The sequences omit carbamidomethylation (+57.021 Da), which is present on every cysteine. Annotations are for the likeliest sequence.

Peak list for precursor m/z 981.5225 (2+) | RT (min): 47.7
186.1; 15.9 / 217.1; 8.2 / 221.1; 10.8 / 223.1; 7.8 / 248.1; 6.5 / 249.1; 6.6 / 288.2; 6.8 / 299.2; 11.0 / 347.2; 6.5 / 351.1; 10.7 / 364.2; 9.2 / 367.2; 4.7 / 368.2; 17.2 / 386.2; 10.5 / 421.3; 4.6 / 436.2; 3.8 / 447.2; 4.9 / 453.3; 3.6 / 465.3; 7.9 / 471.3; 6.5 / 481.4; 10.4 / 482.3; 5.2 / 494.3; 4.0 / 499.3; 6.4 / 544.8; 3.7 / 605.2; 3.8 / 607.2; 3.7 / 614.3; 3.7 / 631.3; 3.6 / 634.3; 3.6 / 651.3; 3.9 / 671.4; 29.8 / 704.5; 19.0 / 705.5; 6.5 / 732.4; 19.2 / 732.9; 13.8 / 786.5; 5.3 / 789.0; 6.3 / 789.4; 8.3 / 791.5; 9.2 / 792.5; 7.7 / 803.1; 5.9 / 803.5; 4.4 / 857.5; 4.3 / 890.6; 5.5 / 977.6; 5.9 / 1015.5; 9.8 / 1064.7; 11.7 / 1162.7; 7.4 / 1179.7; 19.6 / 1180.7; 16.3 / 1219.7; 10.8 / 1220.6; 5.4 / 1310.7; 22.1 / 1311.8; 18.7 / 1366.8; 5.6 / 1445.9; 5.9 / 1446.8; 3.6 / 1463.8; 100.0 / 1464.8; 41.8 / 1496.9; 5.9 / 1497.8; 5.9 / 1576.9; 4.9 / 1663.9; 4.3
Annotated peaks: 186.1 b2, 299.2 b3, 368.2 b4-H2O, 386.2 b4, 471.3 a5, 481.4 b5-H2O, 614.3 y6, 671.4 y7, 732.4 y15++, 786.5 y8, 789.4 y16++, 857.5 y9, 1015.5 y11, 1162.7 y12, 1219.7 y13, 1220.6 y13 13C, 1366.8 y14, 1463.8 y15, 1464.8 y15 13C, 1576.9 y16, 1663.9 y17
Assignment: GQLSLPFGFSAADGPGSIIK, 0.99
Elemental formula: C90H140N22O27; Calculated mass: 1961.0258 Da; Error: +2.4 ppm; Explained intensity: 50%; Cleavages seen: 12 of 19; From protein: Uncharacterized protein (Nmar_1712, A9A2T1); Position in protein: 85-104; Organism: Nitrosopumilus maritimus; Neutral mass: 1961.030 Da

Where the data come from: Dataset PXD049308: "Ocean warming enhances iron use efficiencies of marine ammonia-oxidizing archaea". Sample from Nitrosopumilus maritimus SCM1. Recorded for this sample: strain: SCM1; material: whole cells; medium: trace metal clean medium with 1 mM ammonia. Digestion was done with trypsin. The mass spectrometer used for acquisition was Orbitrap Fusion. Fragments were measured at unit resolution, so match them within 0.5 m/z.